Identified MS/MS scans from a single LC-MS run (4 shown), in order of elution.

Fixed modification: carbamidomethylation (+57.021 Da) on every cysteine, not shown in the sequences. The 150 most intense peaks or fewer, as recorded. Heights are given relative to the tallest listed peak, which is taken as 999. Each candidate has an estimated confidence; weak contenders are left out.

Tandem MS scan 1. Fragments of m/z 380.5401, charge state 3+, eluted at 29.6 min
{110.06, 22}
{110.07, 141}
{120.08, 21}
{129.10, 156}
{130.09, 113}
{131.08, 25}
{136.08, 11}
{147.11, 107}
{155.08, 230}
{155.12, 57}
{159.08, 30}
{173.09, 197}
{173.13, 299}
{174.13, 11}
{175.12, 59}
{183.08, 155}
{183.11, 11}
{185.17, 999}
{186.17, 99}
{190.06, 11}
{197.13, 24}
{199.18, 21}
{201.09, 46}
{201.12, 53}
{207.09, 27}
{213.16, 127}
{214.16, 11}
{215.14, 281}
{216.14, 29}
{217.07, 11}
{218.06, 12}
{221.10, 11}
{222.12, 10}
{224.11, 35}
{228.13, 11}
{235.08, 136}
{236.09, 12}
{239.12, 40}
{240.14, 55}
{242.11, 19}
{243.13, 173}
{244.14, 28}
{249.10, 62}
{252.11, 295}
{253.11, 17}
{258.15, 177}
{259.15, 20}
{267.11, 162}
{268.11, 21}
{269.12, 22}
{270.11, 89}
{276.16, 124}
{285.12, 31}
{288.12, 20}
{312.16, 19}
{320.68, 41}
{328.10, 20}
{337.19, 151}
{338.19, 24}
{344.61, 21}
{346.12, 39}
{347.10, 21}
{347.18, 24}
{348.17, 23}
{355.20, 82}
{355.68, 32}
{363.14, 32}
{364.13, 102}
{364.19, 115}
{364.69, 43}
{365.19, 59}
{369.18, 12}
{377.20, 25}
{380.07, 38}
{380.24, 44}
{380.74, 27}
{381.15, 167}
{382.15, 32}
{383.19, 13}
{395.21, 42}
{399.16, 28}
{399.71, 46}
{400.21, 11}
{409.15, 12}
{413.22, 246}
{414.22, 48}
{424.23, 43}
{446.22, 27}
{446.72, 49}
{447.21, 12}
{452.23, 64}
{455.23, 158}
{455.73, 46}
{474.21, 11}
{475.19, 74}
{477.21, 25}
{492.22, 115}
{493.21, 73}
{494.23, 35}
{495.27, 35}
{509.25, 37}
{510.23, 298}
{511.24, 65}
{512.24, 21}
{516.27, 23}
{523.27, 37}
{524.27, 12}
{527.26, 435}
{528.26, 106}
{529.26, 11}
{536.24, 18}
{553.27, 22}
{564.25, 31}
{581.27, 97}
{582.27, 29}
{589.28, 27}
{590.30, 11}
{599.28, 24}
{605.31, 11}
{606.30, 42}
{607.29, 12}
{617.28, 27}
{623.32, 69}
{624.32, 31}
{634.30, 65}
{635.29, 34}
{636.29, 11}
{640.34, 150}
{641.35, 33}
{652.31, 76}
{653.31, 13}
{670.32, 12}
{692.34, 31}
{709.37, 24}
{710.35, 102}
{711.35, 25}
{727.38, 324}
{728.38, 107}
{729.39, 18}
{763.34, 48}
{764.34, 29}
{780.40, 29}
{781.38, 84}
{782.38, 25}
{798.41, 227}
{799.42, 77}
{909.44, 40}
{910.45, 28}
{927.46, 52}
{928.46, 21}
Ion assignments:
a2: 185.17
y4: 527.26
y6: 727.38
SI-CO internal: 173.13
y4-NH3: 510.23
NH internal: 252.11
IE-CO internal: 215.14
y3: 413.22
y7: 798.41
EA-CO internal: 173.09
y2-H2O: 258.15
IE internal: 243.13
NHE internal: 381.15
HE internal: 267.11
y8-H2O 2+: 455.23
y1-H2O: 129.10
EA-H2O internal: 183.08
y5: 640.34
imm H: 110.07
b2: 213.16
y2: 276.16
y6 2+: 364.19
y1-NH3: 130.09
y6 13C: 728.38
y1: 147.11
y4 13C: 528.26
y6-NH3: 710.35
a2 13C: 186.17
EAS-H2O internal: 270.11
y7 13C: 799.42
y5-NH3: 623.32
y4-NH3 13C: 511.24
SINH internal: 452.23
HE-H2O internal: 249.10
SI internal: 201.12
y8: 927.46
y3 13C: 414.22
y8-H2O 2+ 13C: 455.73
y7 2+: 399.71
EA internal: 201.09
y6 2+ 13C: 364.69
y3-H2O: 395.21
y5 2+: 320.68
HE-CO internal: 239.12
y4-H2O: 509.25
NH-CO internal: 224.11
INHE internal: 494.23
y5 13C: 641.35
NHE-H2O internal: 363.14
y6-NH3 2+: 355.68
y5-NH3 13C: 624.32
AS internal: 159.08
y7-H2O: 780.40
IE-CO internal 13C: 216.14
IE internal 13C: 244.14
AS-CO internal: 131.08
y6-NH3 13C: 711.35
y6-H2O: 709.37
y8 13C: 928.46
HE internal 13C: 268.11
y4-NH3 13C2: 512.24
y2-H2O 13C: 259.15
EAS internal: 288.12
y5-NH3 2+: 312.16
y6 13C2: 729.39
NH internal 13C: 253.11
y4 13C2: 529.26
SI-H2O internal: 183.11
IN internal: 228.13
SI-CO internal 13C: 174.13
b2 13C: 214.16
y7 2+ 13C: 400.21
Top hit: VIEASINHEK
Est. probability: 0.99

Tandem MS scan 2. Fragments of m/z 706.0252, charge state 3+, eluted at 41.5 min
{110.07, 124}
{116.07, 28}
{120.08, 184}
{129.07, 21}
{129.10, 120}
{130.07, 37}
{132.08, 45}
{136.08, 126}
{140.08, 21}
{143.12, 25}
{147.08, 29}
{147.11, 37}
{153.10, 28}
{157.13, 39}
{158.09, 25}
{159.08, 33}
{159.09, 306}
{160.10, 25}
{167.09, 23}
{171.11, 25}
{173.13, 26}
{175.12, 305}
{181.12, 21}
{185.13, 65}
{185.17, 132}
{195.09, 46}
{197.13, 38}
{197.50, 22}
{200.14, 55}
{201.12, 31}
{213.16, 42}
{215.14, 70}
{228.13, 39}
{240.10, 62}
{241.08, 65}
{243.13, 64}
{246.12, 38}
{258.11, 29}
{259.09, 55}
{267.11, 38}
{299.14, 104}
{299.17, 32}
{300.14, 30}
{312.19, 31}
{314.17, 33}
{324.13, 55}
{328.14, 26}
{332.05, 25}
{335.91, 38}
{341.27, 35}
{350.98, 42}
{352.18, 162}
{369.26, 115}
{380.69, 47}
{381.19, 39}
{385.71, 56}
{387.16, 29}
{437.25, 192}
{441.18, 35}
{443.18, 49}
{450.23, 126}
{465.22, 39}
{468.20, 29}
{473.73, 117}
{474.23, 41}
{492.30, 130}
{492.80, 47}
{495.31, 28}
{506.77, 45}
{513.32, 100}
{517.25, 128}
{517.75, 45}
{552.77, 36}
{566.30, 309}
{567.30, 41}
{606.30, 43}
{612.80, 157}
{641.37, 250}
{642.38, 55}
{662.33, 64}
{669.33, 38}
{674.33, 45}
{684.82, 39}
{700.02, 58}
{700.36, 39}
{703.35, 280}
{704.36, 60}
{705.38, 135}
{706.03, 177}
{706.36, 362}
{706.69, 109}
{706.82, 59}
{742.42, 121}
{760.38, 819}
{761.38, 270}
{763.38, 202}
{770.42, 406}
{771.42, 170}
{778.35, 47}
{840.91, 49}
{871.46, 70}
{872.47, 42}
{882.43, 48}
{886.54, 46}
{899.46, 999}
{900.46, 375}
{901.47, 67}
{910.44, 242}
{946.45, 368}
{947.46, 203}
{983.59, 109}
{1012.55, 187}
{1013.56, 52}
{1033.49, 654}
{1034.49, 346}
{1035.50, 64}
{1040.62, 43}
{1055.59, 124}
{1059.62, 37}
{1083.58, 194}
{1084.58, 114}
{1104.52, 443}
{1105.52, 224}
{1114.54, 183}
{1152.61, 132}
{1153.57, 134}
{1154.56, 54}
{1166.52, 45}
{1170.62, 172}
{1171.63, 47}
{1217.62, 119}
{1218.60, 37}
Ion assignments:
b8: 899.46
y6: 760.38
y8: 1033.49
y9: 1104.52
b7: 770.42
b8 13C: 900.46
y7: 946.45
prec 3+ 13C: 706.36
y8 13C: 1034.49
y4: 566.30
imm W: 159.09
y1: 175.12
y5: 703.35
y6 13C: 761.38
b6: 641.37
y9 13C: 1105.52
y7 13C: 947.46
b10: 1083.58
y3: 437.25
b9: 1012.55
prec 3+: 706.03
b11: 1170.62
y5 2+: 352.18
b11-H2O: 1152.61
LV-CO internal: 185.17
y8 2+: 517.25
imm Y: 136.08
b8 2+: 450.23
imm H: 110.07
a10: 1055.59
a7: 742.42
y10: 1217.62
y7 2+: 473.73
b3: 369.26
b10 13C: 1084.58
prec 3+ 13C2: 706.69
b5: 513.32
EL-CO internal: 215.14
a8: 871.46
b8 13C2: 901.47
EE-H2O internal: 241.08
LA internal: 185.13
EL internal: 243.13
QE-H2O internal: 240.10
prec-H2O 3+: 700.02
b7 2+: 385.71
GHE internal: 324.13
EE internal: 259.09
b8-NH3: 882.43
b11 13C: 1171.63
y6 2+: 380.69
GH internal: 195.09
y8 2+ 13C: 517.75
b9 2+: 506.77
a8 13C: 872.47
LV internal: 213.16
y4 13C: 567.30
y7 2+ 13C: 474.23
LA-CO internal: 157.13
y7-NH3 2+: 465.22
prec-H2O 3+ 13C: 700.36
y6 2+ 13C: 381.19
HE internal: 267.11
y9 2+: 552.77
a3: 341.27
b6-H2O 2+: 312.19
QE internal: 258.11
SWGH internal: 468.20
b5-H2O: 495.31
y1-NH3: 158.09
imm W 13C: 160.10
GH-CO internal: 167.09
Top hit: RLVGSQEELASWGHEYVR
Est. probability: 0.99

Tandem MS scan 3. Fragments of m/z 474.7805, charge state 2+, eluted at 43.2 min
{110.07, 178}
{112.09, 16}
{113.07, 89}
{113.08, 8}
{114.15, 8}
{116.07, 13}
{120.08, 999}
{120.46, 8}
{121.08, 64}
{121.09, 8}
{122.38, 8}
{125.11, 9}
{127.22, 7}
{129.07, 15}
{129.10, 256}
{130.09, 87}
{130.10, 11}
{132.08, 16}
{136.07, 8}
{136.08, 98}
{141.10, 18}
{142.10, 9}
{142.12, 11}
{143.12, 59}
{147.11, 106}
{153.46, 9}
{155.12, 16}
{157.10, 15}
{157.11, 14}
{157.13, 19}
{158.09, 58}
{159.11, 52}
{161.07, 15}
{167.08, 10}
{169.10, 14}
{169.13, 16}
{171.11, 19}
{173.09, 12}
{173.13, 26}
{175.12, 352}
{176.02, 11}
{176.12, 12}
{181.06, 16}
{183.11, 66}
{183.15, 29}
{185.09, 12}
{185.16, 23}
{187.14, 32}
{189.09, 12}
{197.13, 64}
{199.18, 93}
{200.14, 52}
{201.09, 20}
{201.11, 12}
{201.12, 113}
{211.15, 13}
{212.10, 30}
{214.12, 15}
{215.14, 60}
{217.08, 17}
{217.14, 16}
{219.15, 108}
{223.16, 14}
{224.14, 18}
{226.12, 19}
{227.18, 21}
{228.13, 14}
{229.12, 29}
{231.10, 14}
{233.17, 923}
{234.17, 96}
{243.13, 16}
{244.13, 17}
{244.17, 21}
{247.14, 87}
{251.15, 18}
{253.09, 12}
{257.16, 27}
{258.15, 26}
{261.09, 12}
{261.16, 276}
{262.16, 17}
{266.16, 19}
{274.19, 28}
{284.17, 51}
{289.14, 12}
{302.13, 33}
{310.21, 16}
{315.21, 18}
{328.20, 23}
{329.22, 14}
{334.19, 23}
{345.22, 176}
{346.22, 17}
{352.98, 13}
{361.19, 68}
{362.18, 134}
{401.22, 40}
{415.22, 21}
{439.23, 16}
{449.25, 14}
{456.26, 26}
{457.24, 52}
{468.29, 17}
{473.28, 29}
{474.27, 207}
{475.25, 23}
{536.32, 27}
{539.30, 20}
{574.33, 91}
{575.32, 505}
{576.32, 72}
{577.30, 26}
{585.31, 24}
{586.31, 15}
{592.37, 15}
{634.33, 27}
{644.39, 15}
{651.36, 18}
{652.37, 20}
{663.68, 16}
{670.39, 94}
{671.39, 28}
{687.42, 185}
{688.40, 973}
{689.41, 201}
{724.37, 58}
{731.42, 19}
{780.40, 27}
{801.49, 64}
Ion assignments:
imm F: 120.08
y6: 688.40
a2: 233.17
y5: 575.32
y1: 175.12
b2: 261.16
y6 13C: 689.41
y3: 345.22
a2 13C: 234.17
y6-H2O: 670.39
LL-CO internal: 199.18
y5 13C: 576.32
imm F 13C: 121.08
y7: 801.49
LT-H2O internal: 197.13
LT internal: 215.14
AV-CO internal: 143.12
y1-NH3: 158.09
y4-NH3: 457.24
TQ[Deamidated]A internal: 302.13
LT-CO internal: 187.14
y2: 274.19
y2-NH3: 257.16
y4-H2O: 456.26
y3-NH3: 328.20
LTQ[Deamidated]A internal: 415.22
LL internal: 227.18
Q[Deamidated]A internal: 201.09
AV internal: 171.11
b2 13C: 262.16
imm R-NH3: 112.09
TQ[Deamidated] internal: 231.10
y1-H2O: 157.11
y1 13C: 176.12
Q[Deamidated]A-CO internal: 173.09
Top hit: FLLTQ[Deamidated]AVR
Est. probability: 0.99

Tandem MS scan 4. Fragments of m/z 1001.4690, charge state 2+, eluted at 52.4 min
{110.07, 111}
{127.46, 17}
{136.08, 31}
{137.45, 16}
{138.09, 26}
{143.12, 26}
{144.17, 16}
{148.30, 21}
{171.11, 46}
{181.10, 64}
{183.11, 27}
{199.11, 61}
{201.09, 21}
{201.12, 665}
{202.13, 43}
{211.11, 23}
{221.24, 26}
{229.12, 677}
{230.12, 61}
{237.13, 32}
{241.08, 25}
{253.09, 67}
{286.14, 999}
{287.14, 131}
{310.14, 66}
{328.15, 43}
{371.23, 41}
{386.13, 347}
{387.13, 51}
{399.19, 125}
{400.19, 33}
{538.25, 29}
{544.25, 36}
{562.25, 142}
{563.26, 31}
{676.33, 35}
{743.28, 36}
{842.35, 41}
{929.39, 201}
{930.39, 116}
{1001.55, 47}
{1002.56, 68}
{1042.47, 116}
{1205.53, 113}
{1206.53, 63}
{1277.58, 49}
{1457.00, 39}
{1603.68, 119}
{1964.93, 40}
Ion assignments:
b3: 286.14
b2: 229.12
a2: 201.12
y3: 386.13
y8: 929.39
PTEAY internal: 562.25
b3 13C: 287.14
PTEA internal: 399.19
y8 13C: 930.39
y9: 1042.47
y10: 1205.53
imm H: 110.07
HD internal: 253.09
PTE-H2O internal: 310.14
PT-H2O internal: 181.10
y10 13C: 1206.53
b2 13C: 230.12
PT internal: 199.11
y3 13C: 387.13
LG internal: 171.11
a2 13C: 202.13
PTE internal: 328.15
y7: 842.35
y6: 743.28
PTEA internal 13C: 400.19
VH internal: 237.13
PTEAY internal 13C: 563.26
imm Y: 136.08
LG-CO internal: 143.12
b2-H2O: 211.11
Top hit: DLGLPTEAYISVEEVHDD
Est. probability: 0.90

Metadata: The analysed material came from Homo sapiens. Fragmentation = HCD.